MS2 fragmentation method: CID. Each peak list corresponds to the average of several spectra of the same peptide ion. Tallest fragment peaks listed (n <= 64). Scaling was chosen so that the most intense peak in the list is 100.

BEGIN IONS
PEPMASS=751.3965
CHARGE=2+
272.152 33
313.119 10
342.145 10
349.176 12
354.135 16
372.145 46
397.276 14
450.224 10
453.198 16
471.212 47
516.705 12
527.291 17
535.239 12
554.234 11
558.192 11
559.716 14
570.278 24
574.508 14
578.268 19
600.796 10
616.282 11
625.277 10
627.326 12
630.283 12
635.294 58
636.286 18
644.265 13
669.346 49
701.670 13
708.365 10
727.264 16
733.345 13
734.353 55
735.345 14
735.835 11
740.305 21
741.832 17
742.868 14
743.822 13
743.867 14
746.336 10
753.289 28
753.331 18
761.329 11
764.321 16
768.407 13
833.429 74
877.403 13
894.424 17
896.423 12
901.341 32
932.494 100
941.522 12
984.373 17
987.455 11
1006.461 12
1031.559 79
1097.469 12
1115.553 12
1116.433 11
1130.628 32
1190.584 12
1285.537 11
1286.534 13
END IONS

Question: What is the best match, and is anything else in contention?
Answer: ENQVVVVVGETGSGK
How sure: 99%
Other candidates: n/a

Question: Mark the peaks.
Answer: 932.494 -> y10, 1031.559 -> y11, 833.429 -> y9, 635.294 -> y7, 734.353 -> y8, 669.346 -> b6, 471.212 -> b4, 372.145 -> b3, 1130.628 -> y12, 570.278 -> b5, 578.268 -> y6, 453.198 -> b4-H2O, 354.135 -> b3-H2O, 735.345 -> y8 isotope, 397.276 -> int(VVVV), 742.868 -> prec-NH3++, 768.407 -> b7

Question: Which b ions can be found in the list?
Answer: b3, b4, b5, b6 and b7.

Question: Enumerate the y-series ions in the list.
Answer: y6, y7, y8, y9, y10, y11 and y12.

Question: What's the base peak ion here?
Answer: The identity of the m/z 932.494 peak is y10: the last 10 residues (VVVGETGSGK), charge 1+.